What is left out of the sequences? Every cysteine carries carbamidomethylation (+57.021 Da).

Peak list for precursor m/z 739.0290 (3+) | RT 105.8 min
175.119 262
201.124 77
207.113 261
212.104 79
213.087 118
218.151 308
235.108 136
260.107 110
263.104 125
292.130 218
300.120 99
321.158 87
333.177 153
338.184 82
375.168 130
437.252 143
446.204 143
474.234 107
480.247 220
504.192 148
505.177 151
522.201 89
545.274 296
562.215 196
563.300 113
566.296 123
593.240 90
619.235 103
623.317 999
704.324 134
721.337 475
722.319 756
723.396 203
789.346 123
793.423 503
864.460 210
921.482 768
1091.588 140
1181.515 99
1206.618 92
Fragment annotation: y1 = 175.12, internal-TV = 201.12, a2 = 207.11, internal-PD = 213.09, b2 = 235.11, internal-FD = 263.10, b3 = 292.13, internal-PDS = 300.12, y2-NH3 = 321.16, y2 = 338.18, y3 = 437.25, b5-H2O = 446.20, b6-H2O = 545.27, internal-PDSFD = 562.22, y4 = 566.30, internal-PDSFDG = 619.24, y5 = 623.32, y7 = 793.42, y8 = 864.46, y9 = 921.48, y11 = 1091.59, b12 = 1181.52, y12 = 1206.62
Call: AYGATVPDSFDGLGAAVGEVYR
Reliability: 99%
Runners-up: none
Theoretical neutral mass: 2214.0593 Da
Share of listed intensity explained: 61%
Protein: ATP-citrate synthase (A0A8R2R5N8)
Position in protein: 770-791
Organism: Bombyx mori
Neutral mass: 2214.065 Da
Order not fixed by the main ion series: A1-Y2, A4-F10, A16-V17

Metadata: Sample: Bombyx mori. Sample conditions: material: whole animal; time: pupa, day 3 post-pupation; stage: pupa. Proteins were subjected to digestion with trypsin. Recorded with HCD fragmentation (instrument: Orbitrap Exploris 480).